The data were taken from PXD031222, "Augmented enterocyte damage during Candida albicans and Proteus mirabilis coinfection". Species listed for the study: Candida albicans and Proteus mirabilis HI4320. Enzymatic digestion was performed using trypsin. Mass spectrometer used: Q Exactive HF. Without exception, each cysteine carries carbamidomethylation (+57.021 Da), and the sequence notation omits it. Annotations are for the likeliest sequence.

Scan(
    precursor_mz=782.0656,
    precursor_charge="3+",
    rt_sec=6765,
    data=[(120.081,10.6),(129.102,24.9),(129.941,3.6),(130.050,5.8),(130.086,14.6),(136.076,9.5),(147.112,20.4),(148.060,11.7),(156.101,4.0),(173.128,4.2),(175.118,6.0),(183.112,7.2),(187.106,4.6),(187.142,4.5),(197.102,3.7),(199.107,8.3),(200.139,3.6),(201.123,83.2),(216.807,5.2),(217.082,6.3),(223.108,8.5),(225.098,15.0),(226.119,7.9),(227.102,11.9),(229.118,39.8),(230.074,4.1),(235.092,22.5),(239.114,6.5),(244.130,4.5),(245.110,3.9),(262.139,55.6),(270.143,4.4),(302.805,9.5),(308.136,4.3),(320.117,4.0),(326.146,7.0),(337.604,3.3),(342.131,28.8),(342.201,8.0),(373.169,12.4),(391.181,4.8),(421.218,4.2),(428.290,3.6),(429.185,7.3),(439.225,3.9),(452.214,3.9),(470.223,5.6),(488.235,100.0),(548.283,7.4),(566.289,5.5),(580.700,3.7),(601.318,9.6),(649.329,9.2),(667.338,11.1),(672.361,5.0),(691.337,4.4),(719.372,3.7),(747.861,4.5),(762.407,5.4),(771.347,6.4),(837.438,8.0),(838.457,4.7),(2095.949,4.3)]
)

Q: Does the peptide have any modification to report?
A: No modification to report.

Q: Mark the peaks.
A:
* 147.112 = y1
* 262.139 = y2
* 391.181 = y3
* 488.235 = y4
* 601.318 = y5
* 672.361 = y6
* 229.118 = b2
* 342.201 = b3
* 566.289 = b5
* 667.338 = b6
* 837.438 = b8
* 129.102 = y1-18
* 130.086 = y1-17
* 244.130 = y2-18
* 245.110 = y2-17
* 373.169 = y3-18
* 470.223 = y4-18
* 548.283 = b5-18
* 649.329 = b6-18
* 762.407 = b7-18
* 201.123 = a2
* 197.102 = SH-28 internal
* 199.107 = PE-28 internal
* 225.098 = SH internal
* 227.102 = PE internal
* 230.074 = ND internal
* 239.114 = HT internal
* 308.136 = SHT-18 internal
* 326.146 = SHT internal
* 342.131 = PED internal
* 439.225 = LSHT internal

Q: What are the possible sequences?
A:
  DILSHTIGINHNDELALPEDK - 0.99

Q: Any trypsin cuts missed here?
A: Missed sites: 0.

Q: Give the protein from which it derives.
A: S-ribosylhomocysteine lyase (luxS, B4EUW0, Proteus mirabilis), residues 145 to 165.